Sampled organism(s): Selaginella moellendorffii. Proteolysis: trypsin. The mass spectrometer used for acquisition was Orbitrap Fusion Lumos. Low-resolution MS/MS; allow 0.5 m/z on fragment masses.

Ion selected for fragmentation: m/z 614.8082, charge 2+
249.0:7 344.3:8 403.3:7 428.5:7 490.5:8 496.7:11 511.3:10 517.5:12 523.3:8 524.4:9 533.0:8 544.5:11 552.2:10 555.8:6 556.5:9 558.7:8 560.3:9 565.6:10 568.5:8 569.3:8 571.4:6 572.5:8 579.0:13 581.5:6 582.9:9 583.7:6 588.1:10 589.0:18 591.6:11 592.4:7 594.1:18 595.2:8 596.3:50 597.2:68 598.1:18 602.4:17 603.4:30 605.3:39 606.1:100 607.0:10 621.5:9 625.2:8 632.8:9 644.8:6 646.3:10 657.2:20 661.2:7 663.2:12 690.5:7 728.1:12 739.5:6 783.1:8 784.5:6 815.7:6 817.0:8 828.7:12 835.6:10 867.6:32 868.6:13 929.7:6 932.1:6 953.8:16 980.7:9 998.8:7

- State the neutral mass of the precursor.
  Evaluating 2 × (m/z − 1.00728) gives 1227.602 Da.

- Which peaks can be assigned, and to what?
  403.3 y4 | 621.5 y6 +MS | 867.6 y8 +FV | 980.7 y9 +I | 249.0 b2 +M[+15.9949]T | 739.5 b6 | 603.4 y6-H2O | 344.3 b3-H2O | 606.1 precursor-H2O++ | 868.6 y8 isotope

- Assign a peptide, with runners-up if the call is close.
  M[+15.9949]TIFVMSANAK (0.95)

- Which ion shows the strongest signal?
  m/z 606.1 is assigned as precursor-H2O++, that is, the whole peptide after loss of water.